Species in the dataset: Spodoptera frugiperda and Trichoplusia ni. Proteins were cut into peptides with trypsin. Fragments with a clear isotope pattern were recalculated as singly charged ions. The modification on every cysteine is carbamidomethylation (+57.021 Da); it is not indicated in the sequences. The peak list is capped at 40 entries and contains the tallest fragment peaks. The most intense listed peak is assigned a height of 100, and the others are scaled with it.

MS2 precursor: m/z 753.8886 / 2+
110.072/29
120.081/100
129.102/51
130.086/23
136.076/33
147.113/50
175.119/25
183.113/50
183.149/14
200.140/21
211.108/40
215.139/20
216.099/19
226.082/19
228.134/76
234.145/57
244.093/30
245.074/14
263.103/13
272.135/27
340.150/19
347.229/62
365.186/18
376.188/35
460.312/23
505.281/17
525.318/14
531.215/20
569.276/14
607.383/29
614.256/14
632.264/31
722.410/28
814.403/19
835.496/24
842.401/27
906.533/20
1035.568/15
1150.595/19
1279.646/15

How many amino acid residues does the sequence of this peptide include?
Number of residues: 13.

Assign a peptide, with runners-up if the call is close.
1) LNEDEALDFILSK (prob. 0.99)

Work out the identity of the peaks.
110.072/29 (n/a)
120.081/100 (imm(F))
129.102/51 (y1-H2O)
130.086/23 (y1-NH3)
136.076/33 (n/a)
147.113/50 (y1)
175.119/25 (n/a)
183.113/50 (n/a)
183.149/14 (n/a)
200.140/21 (a2)
211.108/40 (b2-NH3)
215.139/20 (n/a)
216.099/19 (internal NE-CO)
226.082/19 (internal NE-H2O)
228.134/76 (b2)
234.145/57 (y2)
244.093/30 (internal NE)
245.074/14 (n/a)
263.103/13 (internal DF)
272.135/27 (n/a)
340.150/19 (b3-NH3)
347.229/62 (y3)
365.186/18 (n/a)
376.188/35 (internal LDF)
460.312/23 (y4)
505.281/17 (n/a)
525.318/14 (n/a)
531.215/20 (n/a)
569.276/14 (n/a)
607.383/29 (y5)
614.256/14 (n/a)
632.264/31 (n/a)
722.410/28 (y6)
814.403/19 (n/a)
835.496/24 (y7)
842.401/27 (n/a)
906.533/20 (y8)
1035.568/15 (y9)
1150.595/19 (y10)
1279.646/15 (y11)

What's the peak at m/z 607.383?
Ion: y5. m/z: 607.383. Corresponds to the last 5 residues (FILSK), charge 1+.